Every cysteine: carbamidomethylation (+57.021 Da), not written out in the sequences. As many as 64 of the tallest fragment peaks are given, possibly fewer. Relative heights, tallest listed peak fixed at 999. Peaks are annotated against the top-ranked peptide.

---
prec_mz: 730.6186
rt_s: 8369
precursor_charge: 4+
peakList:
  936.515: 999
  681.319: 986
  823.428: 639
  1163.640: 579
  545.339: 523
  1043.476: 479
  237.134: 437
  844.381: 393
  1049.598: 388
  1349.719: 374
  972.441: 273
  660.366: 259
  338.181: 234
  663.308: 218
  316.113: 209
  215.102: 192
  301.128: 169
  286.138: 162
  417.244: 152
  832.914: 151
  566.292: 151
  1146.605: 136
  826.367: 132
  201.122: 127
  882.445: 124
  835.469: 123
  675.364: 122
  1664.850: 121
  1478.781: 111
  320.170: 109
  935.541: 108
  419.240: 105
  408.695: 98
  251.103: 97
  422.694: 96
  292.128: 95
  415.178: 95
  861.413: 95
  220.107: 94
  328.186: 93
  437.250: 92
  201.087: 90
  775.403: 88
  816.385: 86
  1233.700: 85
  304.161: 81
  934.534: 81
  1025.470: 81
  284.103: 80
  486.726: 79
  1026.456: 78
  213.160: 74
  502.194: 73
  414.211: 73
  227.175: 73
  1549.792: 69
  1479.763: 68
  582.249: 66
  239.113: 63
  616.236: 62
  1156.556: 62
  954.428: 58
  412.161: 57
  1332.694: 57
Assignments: 304.161 y2; 417.244 y3; 545.339 y4; 660.366 y5; 823.428 y6; 936.515 y7; 1049.598 y8; 1163.640 y9; 1349.719 y10; 675.364 y10(2+); 1549.792 y12; 775.403 y12(2+); 832.914 y13(2+); 882.445 y14(2+); 237.134 b2; 338.181 b3; 437.250 b4; 566.292 b5; 681.319 b6; 844.381 b7; 422.694 b7(2+); 972.441 b8; 486.726 b8(2+); 1043.476 b9; 1156.556 b10; 1146.605 y9-NH3; 1332.694 y10-NH3; 320.170 b3-H2O; 419.240 b4-H2O; 663.308 b6-H2O; 826.367 b7-H2O; 954.428 b8-H2O; 1025.470 b9-H2O; 1026.456 b9-NH3; 816.385 a7; 201.087 internal AE; 201.122 internal TV; 213.160 internal IV; 215.102 internal VD; 227.175 internal IL; 239.113 internal HT; 286.138 internal VDA; 292.128 internal YQ; 301.128 internal WN; 316.113 internal DAE; 328.186 internal IVD; 414.211 internal WNI; 415.178 internal VDAE; 502.194 internal DAEW
ID: VHTVEDYQAIVDAEWNILYDKLER 98%
Chemical formula: C132H199N33O42; Share of listed intensity explained: 89%; Cleavages seen: 20 of 23; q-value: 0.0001; Protein match: T-complex protein 1 subunit eta (CCT7, A0ABI7X8I1); Residues: 257-280; Species: Felis catus; Measured neutral mass: 2918.445 Da

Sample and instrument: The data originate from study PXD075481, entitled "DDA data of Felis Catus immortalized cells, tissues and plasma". Sample origin: Felis catus. The sample: material: brain tissue; health: healthy. Protease for the digest: trypsin. Tandem mass spectra were obtained on Q Exactive HF by means of HCD fragmentation.